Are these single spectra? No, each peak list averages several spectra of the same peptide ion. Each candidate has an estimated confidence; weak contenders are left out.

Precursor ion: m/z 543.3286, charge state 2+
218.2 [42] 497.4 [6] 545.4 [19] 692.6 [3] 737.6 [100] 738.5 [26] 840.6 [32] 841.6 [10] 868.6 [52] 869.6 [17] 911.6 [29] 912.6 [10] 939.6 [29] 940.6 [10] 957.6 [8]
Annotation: 218.2 y2 | 545.4 y5 | 737.6 b7 | 738.5 b7 iso1 | 840.6 a8 or y8-H2O | 868.6 b8 | 869.6 b8 iso1 | 911.6 y9-H2O or a9 | 939.6 b9 | 940.6 b9 iso1
Peptide: RAVTIPVMAK, 90%
Theoretical neutral mass: 1084.6427 Da | Matched intensity: 91% | Backbone bonds with an ion: 4 of 9 | Stretches of unproven order: R1-I5, P6-V7

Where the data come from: Species: Zea mays. The fragments were produced by HCD. MS2 resolution: low (0.5 m/z tolerance).